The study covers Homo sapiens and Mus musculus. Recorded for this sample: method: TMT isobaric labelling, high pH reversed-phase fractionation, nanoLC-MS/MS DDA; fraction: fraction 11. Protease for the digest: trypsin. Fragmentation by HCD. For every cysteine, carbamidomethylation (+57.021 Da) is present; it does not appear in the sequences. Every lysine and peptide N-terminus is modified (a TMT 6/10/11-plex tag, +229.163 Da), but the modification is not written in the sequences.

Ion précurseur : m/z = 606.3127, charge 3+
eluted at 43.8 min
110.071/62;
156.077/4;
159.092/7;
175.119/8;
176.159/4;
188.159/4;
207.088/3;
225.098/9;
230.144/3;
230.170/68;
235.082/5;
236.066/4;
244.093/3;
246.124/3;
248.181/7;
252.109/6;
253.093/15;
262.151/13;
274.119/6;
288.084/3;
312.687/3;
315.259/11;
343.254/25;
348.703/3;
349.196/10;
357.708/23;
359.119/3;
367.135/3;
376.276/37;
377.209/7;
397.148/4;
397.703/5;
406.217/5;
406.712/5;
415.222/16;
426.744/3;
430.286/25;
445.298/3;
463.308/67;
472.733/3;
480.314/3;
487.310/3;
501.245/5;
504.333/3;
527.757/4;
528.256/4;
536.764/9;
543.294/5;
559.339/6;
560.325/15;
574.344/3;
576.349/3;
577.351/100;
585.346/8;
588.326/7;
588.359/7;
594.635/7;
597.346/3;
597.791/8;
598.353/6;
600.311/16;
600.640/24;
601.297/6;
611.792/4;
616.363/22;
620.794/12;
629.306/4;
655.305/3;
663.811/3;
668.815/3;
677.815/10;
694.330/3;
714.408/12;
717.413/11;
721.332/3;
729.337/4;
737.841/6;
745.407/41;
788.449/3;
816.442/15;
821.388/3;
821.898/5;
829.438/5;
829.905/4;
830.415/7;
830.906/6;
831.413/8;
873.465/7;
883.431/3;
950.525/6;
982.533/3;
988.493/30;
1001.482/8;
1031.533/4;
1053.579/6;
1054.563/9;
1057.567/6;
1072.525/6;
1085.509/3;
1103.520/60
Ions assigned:
376.276 y1
463.308 y2
577.351 y3
714.408 y4
357.708 y4++
829.438 y5
415.222 y5++
472.733 y6++
1001.482 y7
501.245 y7++
1072.525 y8
536.764 y8++
694.330 y10++
737.841 y11++
343.254 b1
430.286 b2
616.363 b3
745.407 b4
816.442 b5
873.465 b6
988.493 b7
1103.520 b8
620.794 b9++
677.815 b10++
721.332 b11++
445.298 y2-H2O
559.339 y3-H2O
560.325 y3-NH3
348.703 y4-H2O++
349.196 y4-NH3++
406.217 y5-H2O++
406.712 y5-NH3++
527.757 y8-H2O++
528.256 y8-NH3++
598.353 b3-H2O
1085.509 b8-H2O
611.792 b9-H2O++
668.815 b10-H2O++
315.259 a1
717.413 a4
788.449 a5
600.311 precursor-H2O+++
600.640 precursor-NH3+++
225.098 DH-CO internal
244.093 AGD internal
246.124 SW-CO internal
252.109 HN internal
253.093 DH internal
274.119 SW internal
288.084 GDD internal
359.119 AGDD internal
367.135 DHN internal
110.071 imm(H)
159.092 imm(W)
230.170 intact tag
Likeliest peptide: LSWEAGDDHNSK (0.99)
Molecular formula: C73[13C]8H123N19[15N]2O26; Calculated monoisotopic mass: 1815.9157 Da; Mass error: +0.3 ppm; Matched intensity: 80%; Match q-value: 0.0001; Precursor neutral mass: 1815.916 Da; Residues the ladder does not order: none